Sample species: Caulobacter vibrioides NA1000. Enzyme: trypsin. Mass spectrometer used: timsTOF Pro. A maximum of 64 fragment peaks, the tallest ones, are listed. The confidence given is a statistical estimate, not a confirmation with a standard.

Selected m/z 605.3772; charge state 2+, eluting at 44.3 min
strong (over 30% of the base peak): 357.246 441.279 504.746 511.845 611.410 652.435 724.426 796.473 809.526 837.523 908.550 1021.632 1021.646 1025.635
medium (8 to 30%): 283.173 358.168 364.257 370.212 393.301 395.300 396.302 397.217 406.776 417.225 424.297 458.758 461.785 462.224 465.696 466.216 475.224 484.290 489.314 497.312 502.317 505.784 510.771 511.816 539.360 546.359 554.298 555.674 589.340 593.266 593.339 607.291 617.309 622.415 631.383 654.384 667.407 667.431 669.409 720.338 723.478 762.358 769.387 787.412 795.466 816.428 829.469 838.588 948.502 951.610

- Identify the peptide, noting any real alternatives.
  ALGGATKPVLLLG (98%)

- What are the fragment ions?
  611.410 -> y6 | 1025.635 -> y11 | 370.212 -> b5 | 795.466 -> b9 | 908.550 -> b10 | 1021.646 -> b11 | 502.317 -> b11-H2O²⁺

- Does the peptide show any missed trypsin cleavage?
  No missed cleavages.

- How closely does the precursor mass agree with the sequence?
  A theoretical m/z of 605.3819 puts the error at -7.8 ppm.

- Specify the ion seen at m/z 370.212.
  The ion observed at m/z 370.212 is b5. It represents the first 5 residues (ALGGA), charge 1+.